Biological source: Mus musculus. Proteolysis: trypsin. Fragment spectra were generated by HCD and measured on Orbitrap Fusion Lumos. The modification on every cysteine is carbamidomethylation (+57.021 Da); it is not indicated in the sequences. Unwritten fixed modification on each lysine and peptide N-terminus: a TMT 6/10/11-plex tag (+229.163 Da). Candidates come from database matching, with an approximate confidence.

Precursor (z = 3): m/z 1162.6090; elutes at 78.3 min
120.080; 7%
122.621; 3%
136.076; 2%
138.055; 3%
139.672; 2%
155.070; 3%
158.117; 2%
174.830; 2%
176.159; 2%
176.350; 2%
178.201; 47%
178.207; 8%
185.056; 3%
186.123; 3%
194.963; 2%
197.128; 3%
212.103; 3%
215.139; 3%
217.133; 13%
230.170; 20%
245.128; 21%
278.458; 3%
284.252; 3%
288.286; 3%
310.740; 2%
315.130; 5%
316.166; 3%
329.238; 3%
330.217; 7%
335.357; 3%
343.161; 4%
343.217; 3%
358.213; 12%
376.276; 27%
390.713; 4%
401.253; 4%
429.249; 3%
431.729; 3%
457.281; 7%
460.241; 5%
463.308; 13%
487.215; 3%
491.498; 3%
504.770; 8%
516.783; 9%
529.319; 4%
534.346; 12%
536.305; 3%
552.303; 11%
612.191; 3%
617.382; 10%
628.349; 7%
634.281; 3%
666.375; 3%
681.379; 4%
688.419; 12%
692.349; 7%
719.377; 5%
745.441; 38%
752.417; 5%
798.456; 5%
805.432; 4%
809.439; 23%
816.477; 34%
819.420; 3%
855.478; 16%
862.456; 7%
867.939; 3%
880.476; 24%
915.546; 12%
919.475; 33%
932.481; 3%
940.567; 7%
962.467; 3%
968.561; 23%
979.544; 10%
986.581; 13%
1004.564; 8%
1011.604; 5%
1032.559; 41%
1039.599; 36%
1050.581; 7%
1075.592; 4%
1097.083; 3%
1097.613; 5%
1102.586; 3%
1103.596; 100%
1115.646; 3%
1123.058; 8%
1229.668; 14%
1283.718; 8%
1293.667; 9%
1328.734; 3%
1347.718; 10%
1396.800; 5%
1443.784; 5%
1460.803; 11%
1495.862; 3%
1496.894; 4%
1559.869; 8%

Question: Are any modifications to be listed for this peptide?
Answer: Yes - oxidation on M3 and oxidation on M27.

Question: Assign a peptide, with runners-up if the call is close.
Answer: VSM(ox)ELGGLAPFIVFDSANVDQAVAGAM(ox)ASK
Assignment confidence: 0.99

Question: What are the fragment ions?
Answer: 376.276 (y1), 463.308 (y2), 534.346 (y3), 681.379 (y4), 752.417 (y5), 809.439 (y6), 880.476 (y7), 979.544 (y8), 1050.581 (y9), 1293.667 (y11), 329.238 (b1), 692.349 (b4), 805.432 (b5), 862.456 (b6), 919.475 (b7), 1032.559 (b8), 1103.596 (b9), 1347.718 (b11), 1460.803 (b12), 1559.869 (b13), 617.382 (y4-CH4SO), 688.419 (y5-CH4SO), 745.441 (y6-CH4SO), 816.477 (y7-CH4SO), 915.546 (y8-CH4SO), 986.581 (y9-CH4SO), 1229.668 (y11-CH4SO), 1328.734 (y12-CH4SO), 628.349 (b4-CH4SO), 798.456 (b6-CH4SO), 855.478 (b7-CH4SO), 968.561 (b8-CH4SO), 1039.599 (b9-CH4SO), 1283.718 (b11-CH4SO), 1396.800 (b12-CH4SO), 1495.862 (b13-CH4SO), 1004.564 (a8), 315.130 (internal DQA), 316.166 (internal APF), 343.161 (internal VDQ), 358.213 (internal PFI), 429.249 (internal LAPF), 457.281 (internal PFIV), 719.377 (internal PFIVFD), 120.080 (imm F), 230.170 (whole tag)

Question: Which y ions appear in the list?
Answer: y1, y2, y3, y4, y5, y6, y7, y8, y9 and y11.

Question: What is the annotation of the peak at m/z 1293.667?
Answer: The peak at m/z 1293.667 is the ion y11, which here means the last 11 residues (DQAVAGAMASK), charge 1+.

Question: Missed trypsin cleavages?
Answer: None.